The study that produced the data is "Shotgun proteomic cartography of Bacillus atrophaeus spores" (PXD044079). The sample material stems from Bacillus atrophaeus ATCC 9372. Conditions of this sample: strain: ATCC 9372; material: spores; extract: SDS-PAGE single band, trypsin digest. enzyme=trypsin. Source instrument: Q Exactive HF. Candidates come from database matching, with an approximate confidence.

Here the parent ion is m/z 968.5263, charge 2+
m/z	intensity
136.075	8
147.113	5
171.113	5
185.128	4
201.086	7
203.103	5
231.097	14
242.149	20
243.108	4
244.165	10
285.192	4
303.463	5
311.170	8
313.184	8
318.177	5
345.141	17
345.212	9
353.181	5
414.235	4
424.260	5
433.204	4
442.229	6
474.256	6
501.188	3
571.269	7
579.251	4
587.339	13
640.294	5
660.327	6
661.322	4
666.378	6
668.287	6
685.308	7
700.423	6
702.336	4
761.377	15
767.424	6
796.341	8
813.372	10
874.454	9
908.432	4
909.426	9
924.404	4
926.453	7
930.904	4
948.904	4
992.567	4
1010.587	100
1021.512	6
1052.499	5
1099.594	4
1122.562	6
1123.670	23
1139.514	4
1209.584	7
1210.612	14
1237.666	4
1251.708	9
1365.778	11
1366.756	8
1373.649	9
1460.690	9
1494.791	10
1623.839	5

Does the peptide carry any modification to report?
Modifications to report: none.

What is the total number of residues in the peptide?
Residues: 18.

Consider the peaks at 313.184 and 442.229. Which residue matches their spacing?
The residue mass of glutamate (E) is 129.043, which matches the gap of 129.045.

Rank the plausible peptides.
AGLAEENQIPNVILETPK, probability 99%

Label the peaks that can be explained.
ion	m/z
y9	1010.59
y10	1123.67
b3	242.15
y5	587.34
y12	1365.78
y2	244.17
b8	813.37
y3	345.21
b9-NH3	909.43
b8-NH3	796.34
b4	313.18
PNV internal	311.17
b9	926.45
b6	571.27
b7	685.31
AE internal	201.09
PNVILE internal	666.38
b7-NH3	668.29
y6	700.42
y4	474.26
b5	442.23
y14	1623.84
y1	147.11
GL internal	171.11
y9-H2O	992.57
NQ internal	243.11
a4	285.19
LA internal	185.13
a5	414.24
Probable second peptide in the scan: TENMSYSTFITNLDNGK/2 at m/z 967.94, with b2 231.10, y3 318.18, b3 345.14, y4 433.20, y6 660.33, y7 761.38